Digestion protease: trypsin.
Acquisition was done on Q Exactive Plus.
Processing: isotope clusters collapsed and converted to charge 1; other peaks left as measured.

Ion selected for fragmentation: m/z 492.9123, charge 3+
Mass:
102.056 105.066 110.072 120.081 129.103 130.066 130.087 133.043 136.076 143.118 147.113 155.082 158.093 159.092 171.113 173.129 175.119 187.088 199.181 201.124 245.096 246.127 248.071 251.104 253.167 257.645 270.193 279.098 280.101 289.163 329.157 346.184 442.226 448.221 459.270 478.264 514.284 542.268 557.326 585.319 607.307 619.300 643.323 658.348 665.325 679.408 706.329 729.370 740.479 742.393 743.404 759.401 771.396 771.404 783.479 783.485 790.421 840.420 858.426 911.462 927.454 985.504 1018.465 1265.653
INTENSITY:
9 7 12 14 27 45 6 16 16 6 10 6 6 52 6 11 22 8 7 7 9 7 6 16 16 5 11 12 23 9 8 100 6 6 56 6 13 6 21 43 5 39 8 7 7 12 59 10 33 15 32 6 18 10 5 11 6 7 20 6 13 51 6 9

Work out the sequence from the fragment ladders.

The precursor ion at m/z 492.9123 carries charge 3+, so its neutral mass is 1475.715 Da.

y series, read from the C-terminus, beginning at water plus a proton (19.018):
y1 175.119: +156.101 = R
y? 289.163: +114.044 = tentatively N, or G + G
y? 346.184: +57.021 = G
y? 459.270: +113.086 = L/I
y? 619.300: +160.030 = C(+57.02)
y? 706.329: +87.029 = S
Spacing between the final y ion and MH+: 770.39 = an unassigned stretch

Reading the b ions from the N-terminus, with a proton (1.007) as the start:
b2 270.193: +269.186 = tentatively L/I + R, order unknown
b4 514.284: +244.091 = tentatively M(+15.99) + P, order unknown
b5 585.319: +71.035 = A
b6 771.396: +186.077 = W
b7 858.426: +87.030 = S
b8 1018.465: +160.039 = C(+57.02)

Together the steps give [269.186 Da][244.091 Da]AWSC[Carbamidomethyl]LG[114.044 Da]R, with each open stretch written as its mass. Leu and Ile weigh the same, so both are written L.

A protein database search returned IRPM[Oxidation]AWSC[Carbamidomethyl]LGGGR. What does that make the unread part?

269.186 = IR (calculated 269.185)
244.091 = PM[Oxidation] (calculated 244.088)
114.044 = GG (calculated 114.043)
The whole peptide comes to 1475.713 Da, against 1475.715 measured.

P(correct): 99%
Ion assignments: imm. C(cam) = 133.043; int LG-CO = 143.118; y1-NH3 = 158.093; imm. W = 159.092; int LG = 171.113; y1 = 175.119; int PM[Oxidation] = 245.096; int SC[Carbamidomethyl] = 248.071; b2-NH3 = 253.167; b4++ = 257.645; b2 = 270.193; y3 = 289.163; y4-NH3 = 329.157; y4 = 346.184; y5 = 459.270; b4 = 514.284; a5 = 557.326; b5 = 585.319; y6 = 619.300; y7 = 706.329; a6 = 743.404; b6 = 771.396; b7-H2O = 840.420; b7 = 858.426; b8 = 1018.465